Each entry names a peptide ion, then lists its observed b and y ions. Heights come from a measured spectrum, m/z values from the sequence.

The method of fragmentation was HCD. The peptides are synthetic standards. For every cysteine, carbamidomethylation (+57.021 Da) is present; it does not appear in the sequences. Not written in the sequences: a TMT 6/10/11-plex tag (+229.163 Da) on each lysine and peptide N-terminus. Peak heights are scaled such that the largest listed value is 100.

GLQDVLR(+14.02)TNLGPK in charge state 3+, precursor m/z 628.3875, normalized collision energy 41
> 237.168 8 y2++
> 287.192 23 b1
> 376.276 32 y1
> 400.276 23 b2
> 473.328 44 y2
> 513.319 4 b7++
> 514.824 2 y7++
> 528.334 17 b3
> 530.350 69 y3
> 563.843 2 b8++
> 571.366 12 y8++
> 620.901 32 y9++
> 643.361 100 b4
> 705.917 4 b11++
> 742.430 35 b5
> 757.477 13 y5
> 855.514 34 b6
> 858.525 15 y6

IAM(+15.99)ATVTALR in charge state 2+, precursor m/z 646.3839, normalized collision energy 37
> 175.119 100 y1
> 288.203 6 y2
> 343.254 30 b1
> 359.240 4 y3
> 414.291 23 b2
> 460.288 6 y4
> 475.260 6 y9++
> 559.356 15 y5
> 561.327 6 b3
> 632.364 8 b4
> 660.404 9 y6
> 731.441 21 y7
> 733.412 11 b5
> 832.480 6 b6
> 933.528 6 b7
> 949.514 8 y9
> 1004.565 4 b8

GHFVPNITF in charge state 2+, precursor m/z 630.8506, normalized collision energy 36
> 166.086 5 y1
> 267.134 9 y2
> 287.192 3 b1
> 335.697 11 b4++
> 384.224 2 b5++
> 424.251 28 b2
> 441.245 11 b6++
> 497.787 2 b7++
> 571.319 73 b3
> 591.314 2 y5
> 670.387 100 b4
> 767.440 1 b5
> 881.483 17 b6
> 994.567 2 b7

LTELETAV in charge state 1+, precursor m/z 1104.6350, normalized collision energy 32
> 189.123 1 y2
> 343.254 41 b1
> 444.302 30 b2
> 573.345 100 b3
> 686.429 62 b4
> 815.471 100 b5
> 916.519 53 b6
> 987.556 33 b7

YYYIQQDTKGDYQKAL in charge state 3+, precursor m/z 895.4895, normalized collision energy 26
> 393.234 13 b1
> 556.297 7 b2
> 560.397 5 y3
> 690.916 6 y8++
> 719.360 8 b3
> 741.440 100 y9++
> 798.953 6 y10++
> 831.451 13 b9++
> 832.444 11 b4
> 851.519 31 y5
> 859.961 4 b10++
> 862.983 11 y11++
> 917.475 56 b11++
> 927.012 15 y12++
> 960.503 6 b5
> 983.554 8 y13++
> 999.006 4 b12++
> 1023.567 8 y7
> 1063.036 4 b13++
> 1065.086 11 y14++
> 1146.617 16 y15++
> 1203.588 28 b7

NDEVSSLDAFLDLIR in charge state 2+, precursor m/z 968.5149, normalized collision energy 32
> 175.119 40 y1
> 288.203 6 y2
> 344.213 19 b1
> 401.287 86 y3
> 459.240 65 b2
> 516.314 8 y4
> 588.283 45 b3
> 629.398 4 y5
> 687.351 38 b4
> 774.383 17 b5
> 776.466 7 y6
> 847.504 100 y7
> 861.415 14 b6
> 962.531 13 y8
> 974.499 12 b7
> 1075.615 8 y9
> 1089.526 81 b8
> 1160.563 22 b9
> 1162.647 12 y10
> 1249.679 34 y11
> 1307.632 12 b10
> 1348.747 18 y12
> 1420.716 6 b11
> 1477.790 31 y13
> 1535.743 36 b12
> 1592.817 11 y14
> 1648.827 7 b13
> 1761.911 8 b14

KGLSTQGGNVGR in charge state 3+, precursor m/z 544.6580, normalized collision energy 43
> 175.119 100 y1
> 232.140 21 y2
> 294.218 16 b1++
> 322.728 34 b2++
> 331.209 13 y3
> 379.270 36 b3++
> 422.786 34 b4++
> 473.310 27 b5++
> 502.273 16 y5
> 537.340 43 b6++
> 559.295 56 y6
> 565.850 28 b7++
> 587.428 8 b1
> 594.361 66 b8++
> 644.450 9 b2
> 651.383 84 b9++
> 687.353 23 y7
> 700.917 7 b10++
> 757.534 6 b3
> 788.401 20 y8
> 875.433 40 y9
> 988.517 6 y10
> 1045.538 32 y11

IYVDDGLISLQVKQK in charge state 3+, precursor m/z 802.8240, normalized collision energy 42
> 343.254 100 b1
> 376.276 67 y1
> 431.300 10 y3++
> 480.834 11 y4++
> 504.334 47 y2
> 506.318 75 b2
> 544.863 13 y5++
> 601.405 11 y6++
> 605.386 32 b3
> 644.921 16 y7++
> 701.463 10 y8++
> 720.413 41 b4
> 758.005 3 y9++
> 786.516 15 y10++
> 835.440 49 b5
> 844.030 4 y11++
> 861.592 29 y3
> 892.461 73 b6
> 901.543 4 y12++
> 951.077 2 y13++
> 952.069 3 b13++
> 960.661 15 y4
> 1005.545 48 b7
> 1032.609 4 y14++
> 1088.719 13 y5
> 1118.630 15 b8
> 1201.803 8 y6
> 1205.661 7 b9
> 1288.835 20 y7
> 1401.919 5 y8
> 1446.804 5 b11
> 1545.873 2 b12

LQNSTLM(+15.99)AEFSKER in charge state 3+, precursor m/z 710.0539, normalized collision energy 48
> 175.119 89 y1
> 304.162 12 y2
> 331.213 13 y3++
> 343.254 100 b1
> 374.729 4 y4++
> 448.264 14 y5++
> 471.313 74 b2
> 512.785 2 y6++
> 548.303 7 y7++
> 585.356 48 b3
> 661.419 3 y3
> 672.388 28 b4
> 748.451 6 y4
> 773.435 25 b5
> 886.520 6 b6
> 895.520 7 y5
> 1024.562 4 y6
> 1095.600 5 y7